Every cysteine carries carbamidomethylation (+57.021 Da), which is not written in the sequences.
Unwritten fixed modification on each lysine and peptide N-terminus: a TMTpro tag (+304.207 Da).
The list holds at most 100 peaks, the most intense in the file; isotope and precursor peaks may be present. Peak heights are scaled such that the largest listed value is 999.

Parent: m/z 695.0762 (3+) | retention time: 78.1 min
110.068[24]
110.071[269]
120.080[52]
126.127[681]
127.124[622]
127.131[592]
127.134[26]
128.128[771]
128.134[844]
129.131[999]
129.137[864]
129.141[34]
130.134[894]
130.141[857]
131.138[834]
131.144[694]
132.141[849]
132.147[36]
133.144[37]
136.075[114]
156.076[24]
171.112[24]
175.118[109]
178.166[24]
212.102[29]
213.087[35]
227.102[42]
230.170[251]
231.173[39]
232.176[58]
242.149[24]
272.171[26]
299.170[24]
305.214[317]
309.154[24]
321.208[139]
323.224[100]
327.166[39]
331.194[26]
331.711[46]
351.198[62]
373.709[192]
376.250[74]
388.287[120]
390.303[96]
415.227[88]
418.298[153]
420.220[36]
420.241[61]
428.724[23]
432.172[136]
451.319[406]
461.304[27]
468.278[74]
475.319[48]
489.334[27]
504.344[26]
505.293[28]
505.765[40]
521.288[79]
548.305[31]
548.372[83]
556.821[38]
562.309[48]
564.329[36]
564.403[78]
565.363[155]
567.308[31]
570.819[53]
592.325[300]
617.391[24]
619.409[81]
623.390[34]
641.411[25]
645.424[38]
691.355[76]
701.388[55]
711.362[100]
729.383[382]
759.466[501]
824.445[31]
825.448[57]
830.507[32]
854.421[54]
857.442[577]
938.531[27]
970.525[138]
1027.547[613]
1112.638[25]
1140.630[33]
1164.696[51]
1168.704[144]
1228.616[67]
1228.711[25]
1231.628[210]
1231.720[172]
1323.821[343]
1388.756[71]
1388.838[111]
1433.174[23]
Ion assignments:
- 451.319: y1
- 565.363: y2
- 331.711: y3 2+
- 759.466: y4
- 830.507: y5
- 420.241: b1
- 521.288: b2
- 592.325: b3
- 729.383: b4
- 857.442: b5
- 970.525: b6
- 1027.547: b7
- 1140.630: b8
- 570.819: b8 2+
- 420.220: b5-H2O 2+
- 505.765: b7-NH3 2+
- 562.309: b8-NH3 2+
- 564.329: a3
- 701.388: a4
- 1112.638: a8
- 171.112: internal-LG
- 212.102: internal-PN
- 242.149: internal-QL
- 299.170: internal-QLG
- 309.154: internal-PPN
- 110.071: imm H
- 305.214: intact tag
- 126.127: reporter
- 127.124: reporter
- 127.131: reporter
- 127.134: reporter
- 128.128: reporter
- 128.134: reporter
- 129.131: reporter
- 129.137: reporter
- 129.141: reporter
- 130.134: reporter
- 130.141: reporter
- 131.138: reporter
- 131.144: reporter
- 132.141: reporter
- 132.147: reporter
- 133.144: reporter
Best hit: DTAHQLGLLAPPNK
Certainty: firm
Formula: C81[13C]14H157N21[15N]4O26 | Calculated mass: 2082.2083 Da | Share of listed intensity explained: 76% | Bond coverage: 13 of 13 | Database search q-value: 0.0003 | Source protein: Oncostatin-M-specific receptor subunit beta (Osmr, O70458) | Position in protein: 873-886 | Taxon: Mus musculus | Neutral mass: 2082.207 Da | Order not shown by the fragments: none

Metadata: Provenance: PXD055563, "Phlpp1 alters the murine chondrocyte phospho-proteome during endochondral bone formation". Species sampled: Mus musculus. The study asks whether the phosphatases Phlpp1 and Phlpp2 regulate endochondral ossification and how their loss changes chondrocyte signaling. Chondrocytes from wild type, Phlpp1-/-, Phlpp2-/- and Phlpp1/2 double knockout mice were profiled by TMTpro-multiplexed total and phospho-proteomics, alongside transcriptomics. Experimental condition: material: chondrocytes; extract: total protein (unenriched); fraction: 10. Protease used: trypsin. Instrument used: Orbitrap Fusion Lumos.